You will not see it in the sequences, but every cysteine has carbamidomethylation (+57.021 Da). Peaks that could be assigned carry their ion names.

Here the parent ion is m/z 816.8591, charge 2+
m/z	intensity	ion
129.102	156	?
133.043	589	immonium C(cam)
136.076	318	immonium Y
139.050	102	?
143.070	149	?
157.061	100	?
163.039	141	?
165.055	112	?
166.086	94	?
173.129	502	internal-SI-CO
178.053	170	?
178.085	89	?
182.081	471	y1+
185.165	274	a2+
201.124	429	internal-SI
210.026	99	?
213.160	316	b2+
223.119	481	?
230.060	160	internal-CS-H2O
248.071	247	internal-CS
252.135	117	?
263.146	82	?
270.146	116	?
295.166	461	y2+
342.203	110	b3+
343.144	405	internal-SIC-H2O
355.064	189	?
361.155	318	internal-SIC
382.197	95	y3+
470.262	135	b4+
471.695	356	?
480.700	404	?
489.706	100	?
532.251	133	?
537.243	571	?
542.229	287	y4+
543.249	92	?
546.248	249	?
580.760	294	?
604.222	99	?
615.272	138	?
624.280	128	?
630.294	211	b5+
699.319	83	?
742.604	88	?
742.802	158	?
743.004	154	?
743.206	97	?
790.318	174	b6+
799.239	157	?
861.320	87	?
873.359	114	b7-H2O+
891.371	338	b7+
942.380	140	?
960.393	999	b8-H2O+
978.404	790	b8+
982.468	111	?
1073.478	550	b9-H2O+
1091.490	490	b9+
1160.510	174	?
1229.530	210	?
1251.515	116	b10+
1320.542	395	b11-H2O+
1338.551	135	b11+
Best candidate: IVEQCCTSICSLY
Assignment confidence: near certain
Precursor error: +2.6 ppm
Share of listed intensity explained: 60%
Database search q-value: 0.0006
Order not shown by the fragments: I1-V2

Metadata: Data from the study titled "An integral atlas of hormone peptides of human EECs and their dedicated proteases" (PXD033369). Origin (species): Homo sapiens. Sample conditions: genotype: CPE knockout. Digestion protocol: none (no protease). Analysis was carried out on Orbitrap Exploris 480.